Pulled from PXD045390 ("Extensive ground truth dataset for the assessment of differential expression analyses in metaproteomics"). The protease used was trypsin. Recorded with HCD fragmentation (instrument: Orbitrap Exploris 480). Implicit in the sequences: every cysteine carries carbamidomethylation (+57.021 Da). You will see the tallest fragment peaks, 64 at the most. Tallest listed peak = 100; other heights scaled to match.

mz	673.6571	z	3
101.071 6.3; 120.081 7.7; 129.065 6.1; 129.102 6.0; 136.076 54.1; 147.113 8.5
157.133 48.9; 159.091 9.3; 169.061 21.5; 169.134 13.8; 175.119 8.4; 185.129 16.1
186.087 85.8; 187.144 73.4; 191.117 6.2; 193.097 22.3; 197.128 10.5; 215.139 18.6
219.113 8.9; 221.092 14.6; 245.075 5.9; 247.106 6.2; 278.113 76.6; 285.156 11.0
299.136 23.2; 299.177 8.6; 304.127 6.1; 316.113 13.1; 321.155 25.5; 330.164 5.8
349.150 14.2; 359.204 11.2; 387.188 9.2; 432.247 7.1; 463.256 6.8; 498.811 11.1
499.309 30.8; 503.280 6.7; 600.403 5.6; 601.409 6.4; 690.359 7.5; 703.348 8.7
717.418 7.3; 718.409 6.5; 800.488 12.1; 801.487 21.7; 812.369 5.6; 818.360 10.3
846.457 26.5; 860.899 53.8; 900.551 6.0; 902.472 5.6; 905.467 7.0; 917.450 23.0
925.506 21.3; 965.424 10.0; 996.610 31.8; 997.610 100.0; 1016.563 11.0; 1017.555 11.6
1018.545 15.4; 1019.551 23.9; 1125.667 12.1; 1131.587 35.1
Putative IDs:
1) GQLPEDWEDREQTLFR [90%]
Mass error: +0.1 ppm
Labelled peaks: 101.071 -> imm(Q), 120.081 -> imm(F), 159.091 -> imm(W), 169.061 -> b2-NH3, 175.119 -> y1, 186.087 -> b2, 299.177 -> b3, 812.369 -> y12²⁺, 860.899 -> y13²⁺, 917.450 -> y14²⁺
Probable co-eluting peptide: GYGAPVAEGVAILK, charge 2, m/z 672.88; its peaks: 147.113 -> y1, 221.092 -> b2, 278.113 -> b3, 349.150 -> b4, 800.488 -> y8, 996.610 -> y10